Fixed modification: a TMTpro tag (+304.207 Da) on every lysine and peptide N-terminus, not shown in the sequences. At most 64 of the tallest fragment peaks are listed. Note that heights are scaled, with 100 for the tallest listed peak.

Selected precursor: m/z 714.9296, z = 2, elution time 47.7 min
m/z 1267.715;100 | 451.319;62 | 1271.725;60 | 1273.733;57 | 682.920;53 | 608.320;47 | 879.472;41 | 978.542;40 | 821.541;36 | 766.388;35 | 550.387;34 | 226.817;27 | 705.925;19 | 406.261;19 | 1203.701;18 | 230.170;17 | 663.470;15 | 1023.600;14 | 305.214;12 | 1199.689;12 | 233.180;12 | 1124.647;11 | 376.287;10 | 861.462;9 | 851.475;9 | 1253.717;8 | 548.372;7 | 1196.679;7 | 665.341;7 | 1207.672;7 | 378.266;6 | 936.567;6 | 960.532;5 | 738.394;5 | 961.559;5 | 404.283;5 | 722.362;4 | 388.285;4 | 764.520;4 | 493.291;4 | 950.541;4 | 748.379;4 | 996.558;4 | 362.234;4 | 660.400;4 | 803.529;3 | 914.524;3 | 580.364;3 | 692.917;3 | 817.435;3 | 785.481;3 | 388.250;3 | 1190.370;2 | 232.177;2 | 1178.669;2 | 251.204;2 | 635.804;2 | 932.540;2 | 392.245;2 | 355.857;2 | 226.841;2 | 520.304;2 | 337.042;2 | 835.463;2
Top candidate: TSDGTIVK [0.65]; else TSDGTLVK [0.35]
Leucine and isoleucine cannot be told apart here.
Observed mass: 1427.845 Da
Matched peaks (best match): y_1 (451.319); y_2 (550.387); y_3 (663.470); y_4 (764.520); y_5 (821.541); y_6 (936.567); y_7 (1023.600); b_1 (406.261); b_2 (493.291); b_3 (608.320); b_4 (665.341); b_5 (766.388); b_6 (879.472); b_7 (978.542); y_5-H2O (803.529); b_5-H2O (748.379); b_6-H2O (861.462); b_7-H2O (960.532); a_1 (378.266); a_5 (738.394); a_6 (851.475); a_7 (950.541); precursor-H2O++ (705.925); cleaved tag (305.214)

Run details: Sample from Bdellovibrio bacteriovorus HD100. Sample conditions: strain: HD100 and K-12 MG1655; material: cell pellet; genotype: wild type; medium: Ca/HEPES buffer. Enzyme: trypsin. Spectrometer: Orbitrap Fusion Lumos.